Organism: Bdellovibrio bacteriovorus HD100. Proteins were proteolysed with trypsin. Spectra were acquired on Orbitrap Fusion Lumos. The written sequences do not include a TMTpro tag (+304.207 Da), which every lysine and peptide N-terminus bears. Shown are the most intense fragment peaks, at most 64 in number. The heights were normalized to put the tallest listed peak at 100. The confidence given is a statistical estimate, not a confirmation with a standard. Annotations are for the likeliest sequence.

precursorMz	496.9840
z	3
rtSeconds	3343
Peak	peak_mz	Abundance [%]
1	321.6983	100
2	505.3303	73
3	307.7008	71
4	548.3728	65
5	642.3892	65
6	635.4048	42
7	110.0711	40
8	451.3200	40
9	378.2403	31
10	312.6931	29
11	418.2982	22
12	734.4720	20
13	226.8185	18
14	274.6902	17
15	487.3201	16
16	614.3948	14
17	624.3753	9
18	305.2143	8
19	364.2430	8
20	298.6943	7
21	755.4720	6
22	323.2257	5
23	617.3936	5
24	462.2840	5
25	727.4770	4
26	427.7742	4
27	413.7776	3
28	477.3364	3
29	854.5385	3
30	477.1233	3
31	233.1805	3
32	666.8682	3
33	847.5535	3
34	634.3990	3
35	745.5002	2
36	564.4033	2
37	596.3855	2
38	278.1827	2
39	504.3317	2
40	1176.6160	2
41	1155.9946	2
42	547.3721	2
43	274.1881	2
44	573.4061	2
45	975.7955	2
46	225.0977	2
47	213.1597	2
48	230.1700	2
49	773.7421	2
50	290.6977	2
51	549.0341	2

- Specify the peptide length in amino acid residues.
  Length: 8 residues.

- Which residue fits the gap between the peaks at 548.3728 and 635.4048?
  Between the peaks lies a gap of 87.0320, matching serine (S), for which the residue mass is 87.0320.

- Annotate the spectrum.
  - y1, 451.32
- y2, 548.37
- y2++, 274.69
- y3, 635.40
- y4, 734.47
- y5, 847.55
- b1, 418.30
- b2, 505.33
- b3, 642.39
- b3++, 321.70
- b4, 755.47
- b4++, 378.24
- b5, 854.54
- b5++, 427.77
- y3-H2O, 617.39
- b2-H2O, 487.32
- b3-H2O, 624.38
- b3-H2O++, 312.69
- b6-H2O++, 462.28
- a2, 477.34
- a3, 614.39
- a4, 727.48
- LV internal, 213.16
- SH internal, 225.10
- imm H, 110.07
- intact tag, 305.21

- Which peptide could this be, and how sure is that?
  1) ISHLVSPK	almost certain, 99%

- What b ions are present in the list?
  b1, b2, b3, b4 and b5.

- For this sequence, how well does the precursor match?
  Calculated m/z: 496.9846; error: -1.3 ppm.

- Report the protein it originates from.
  Putative helicase/SNF2 family domain protein (Bd1666, Q6MMG5), residues 11 to 18.

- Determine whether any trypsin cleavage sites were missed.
  No missed cleavages.